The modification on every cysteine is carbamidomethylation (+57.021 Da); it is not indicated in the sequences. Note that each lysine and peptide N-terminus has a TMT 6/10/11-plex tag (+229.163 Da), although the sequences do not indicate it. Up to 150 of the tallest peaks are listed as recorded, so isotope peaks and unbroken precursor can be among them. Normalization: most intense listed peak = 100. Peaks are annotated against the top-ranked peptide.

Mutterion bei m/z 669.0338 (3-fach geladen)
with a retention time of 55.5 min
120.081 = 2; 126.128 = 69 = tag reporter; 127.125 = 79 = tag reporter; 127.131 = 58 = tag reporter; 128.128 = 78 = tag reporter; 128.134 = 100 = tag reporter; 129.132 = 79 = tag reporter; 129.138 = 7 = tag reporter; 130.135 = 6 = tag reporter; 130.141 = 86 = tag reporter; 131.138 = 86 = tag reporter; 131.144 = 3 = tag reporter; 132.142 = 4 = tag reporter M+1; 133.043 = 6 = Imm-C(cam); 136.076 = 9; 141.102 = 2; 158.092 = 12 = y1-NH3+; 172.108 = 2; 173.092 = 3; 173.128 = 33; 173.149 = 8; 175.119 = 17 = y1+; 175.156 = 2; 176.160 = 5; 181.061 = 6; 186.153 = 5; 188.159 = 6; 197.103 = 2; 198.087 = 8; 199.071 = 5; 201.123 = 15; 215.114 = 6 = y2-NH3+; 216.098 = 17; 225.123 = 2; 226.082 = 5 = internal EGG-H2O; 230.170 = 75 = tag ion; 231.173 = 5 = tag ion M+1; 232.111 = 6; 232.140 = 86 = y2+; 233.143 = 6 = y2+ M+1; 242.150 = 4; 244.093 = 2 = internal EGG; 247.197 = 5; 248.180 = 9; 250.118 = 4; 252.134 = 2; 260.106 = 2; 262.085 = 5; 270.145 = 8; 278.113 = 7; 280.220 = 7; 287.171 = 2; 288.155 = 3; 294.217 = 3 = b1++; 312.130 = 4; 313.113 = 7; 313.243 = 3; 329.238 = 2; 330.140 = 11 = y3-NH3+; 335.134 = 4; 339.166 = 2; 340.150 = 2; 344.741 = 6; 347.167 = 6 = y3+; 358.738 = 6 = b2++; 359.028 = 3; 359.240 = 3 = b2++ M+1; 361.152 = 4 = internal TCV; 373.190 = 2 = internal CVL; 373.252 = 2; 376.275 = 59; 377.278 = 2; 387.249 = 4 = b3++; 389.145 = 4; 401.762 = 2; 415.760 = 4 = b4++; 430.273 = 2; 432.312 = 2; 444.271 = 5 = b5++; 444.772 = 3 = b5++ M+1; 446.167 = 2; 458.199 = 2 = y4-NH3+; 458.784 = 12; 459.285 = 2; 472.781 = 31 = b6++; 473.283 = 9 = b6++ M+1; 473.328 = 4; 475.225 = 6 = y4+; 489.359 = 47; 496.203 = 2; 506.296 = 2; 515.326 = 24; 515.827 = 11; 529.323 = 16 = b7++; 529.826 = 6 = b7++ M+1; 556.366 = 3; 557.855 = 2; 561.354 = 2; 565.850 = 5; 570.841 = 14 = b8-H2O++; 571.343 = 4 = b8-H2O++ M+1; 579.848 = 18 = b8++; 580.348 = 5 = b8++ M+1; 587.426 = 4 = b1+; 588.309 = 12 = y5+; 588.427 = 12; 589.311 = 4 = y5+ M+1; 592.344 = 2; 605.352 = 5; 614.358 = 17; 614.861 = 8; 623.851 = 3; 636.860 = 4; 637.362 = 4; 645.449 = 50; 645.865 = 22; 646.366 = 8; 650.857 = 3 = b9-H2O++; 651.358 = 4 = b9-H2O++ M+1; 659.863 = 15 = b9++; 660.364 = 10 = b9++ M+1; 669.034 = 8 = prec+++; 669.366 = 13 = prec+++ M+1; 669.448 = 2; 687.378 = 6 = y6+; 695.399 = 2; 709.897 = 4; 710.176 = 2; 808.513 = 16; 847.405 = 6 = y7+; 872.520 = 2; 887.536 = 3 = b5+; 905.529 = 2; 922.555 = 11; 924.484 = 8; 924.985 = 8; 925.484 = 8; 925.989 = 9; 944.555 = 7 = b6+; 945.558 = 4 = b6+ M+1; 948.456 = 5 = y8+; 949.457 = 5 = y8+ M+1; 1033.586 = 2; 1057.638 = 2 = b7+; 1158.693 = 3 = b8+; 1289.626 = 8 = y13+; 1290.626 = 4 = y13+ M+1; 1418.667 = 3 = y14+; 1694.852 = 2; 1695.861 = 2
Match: KEGGGGITCVLQDGR, probability 99%
PTMs: only the fixed ones | Molecular formula: C78[13C]8H147N23[15N]2O27S | Calculated mass: 2004.0828 Da | Explained intensity: 65% | Backbone bonds with an ion: 14 of 14 | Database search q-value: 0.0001 | Protein's organism: Mus musculus | Neutral mass: 2004.080 Da | Order taken from the database: none

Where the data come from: The sample is from Mus musculus. The sample: material: liver. Digested with trypsin. The instrument in this experiment was Q Exactive HF.